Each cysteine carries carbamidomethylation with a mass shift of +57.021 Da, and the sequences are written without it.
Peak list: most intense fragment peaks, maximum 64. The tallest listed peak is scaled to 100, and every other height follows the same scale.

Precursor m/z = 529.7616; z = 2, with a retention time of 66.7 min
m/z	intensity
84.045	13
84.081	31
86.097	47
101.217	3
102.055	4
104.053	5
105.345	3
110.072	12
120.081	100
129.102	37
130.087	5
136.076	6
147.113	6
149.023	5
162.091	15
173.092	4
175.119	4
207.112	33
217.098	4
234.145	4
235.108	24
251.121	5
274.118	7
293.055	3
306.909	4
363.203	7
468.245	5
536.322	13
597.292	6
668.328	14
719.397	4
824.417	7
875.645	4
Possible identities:
1. FSGVAESFSK [99%]
Mods: none | Calculated monoisotopic mass: 1057.5080 Da | Measured neutral mass: 1057.509 Da | Order not shown by the fragments: F1-S2, G3-V4, S7-F8
Peaks accounted for: 84.045 imm E-H2O; 84.081 imm K-NH3; 102.055 imm E; 120.081 imm F; 129.102 y1-H2O; 130.087 y1-NH3; 147.113 y1; 207.112 a2; 217.098 b2-H2O; 234.145 y2; 235.108 b2; 274.118 b3-H2O; 363.203 y3-H2O; 468.245 y4; 597.292 y5; 668.328 y6; 824.417 y8

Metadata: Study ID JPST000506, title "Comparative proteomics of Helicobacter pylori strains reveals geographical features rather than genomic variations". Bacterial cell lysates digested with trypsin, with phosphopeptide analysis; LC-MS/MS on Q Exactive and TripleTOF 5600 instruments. Sample conditions: organism: Helicobacter pylori. Digest: trypsin.